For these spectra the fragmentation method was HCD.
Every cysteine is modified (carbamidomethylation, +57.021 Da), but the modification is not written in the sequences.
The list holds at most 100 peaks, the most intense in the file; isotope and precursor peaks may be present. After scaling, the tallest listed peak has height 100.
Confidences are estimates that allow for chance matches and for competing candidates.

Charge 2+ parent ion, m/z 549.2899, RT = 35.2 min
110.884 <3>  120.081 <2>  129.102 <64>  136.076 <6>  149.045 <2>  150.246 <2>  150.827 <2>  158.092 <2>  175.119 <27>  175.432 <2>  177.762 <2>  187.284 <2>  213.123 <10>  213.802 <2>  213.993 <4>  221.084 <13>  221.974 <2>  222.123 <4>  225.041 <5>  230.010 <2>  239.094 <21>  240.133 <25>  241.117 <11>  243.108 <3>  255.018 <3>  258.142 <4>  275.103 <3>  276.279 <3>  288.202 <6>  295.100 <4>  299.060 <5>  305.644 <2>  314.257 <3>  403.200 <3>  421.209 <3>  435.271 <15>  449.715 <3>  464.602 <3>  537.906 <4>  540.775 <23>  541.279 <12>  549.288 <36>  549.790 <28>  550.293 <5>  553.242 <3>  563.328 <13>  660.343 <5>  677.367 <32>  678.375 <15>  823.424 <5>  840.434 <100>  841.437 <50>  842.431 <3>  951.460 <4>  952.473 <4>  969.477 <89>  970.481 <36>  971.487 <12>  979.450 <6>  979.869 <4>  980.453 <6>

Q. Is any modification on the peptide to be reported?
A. None.

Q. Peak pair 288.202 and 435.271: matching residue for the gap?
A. Gap 147.069: phenylalanine (F), residue mass 147.068.

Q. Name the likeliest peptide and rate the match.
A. KEYNQFLR
Estimated confidence: 99%

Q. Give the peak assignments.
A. immonium F (120.081) | immonium Y (136.076) | y1-NH3 (158.092) | y1 (175.119) | b2-H2O (240.133) | b2-NH3 (241.117) | int. NQ (243.108) | b2 (258.142) | y2 (288.202) | b3-H2O (403.200) | b3 (421.209) | y3 (435.271) | parent-NH3^2 (540.775) | parent-NH3^2 isotope (541.279) | parent^2 (549.288) | parent^2 isotope (549.790) | parent^2 2nd isotope (550.293) | int. YNQF (553.242) | y4 (563.328) | y5-NH3 (660.343) | y5 (677.367) | y5 isotope (678.375) | y6 (840.434) | y6 isotope (841.437) | y7-H2O (951.460) | y7 (969.477) | y7 isotope (970.481) | y7 2nd isotope (971.487)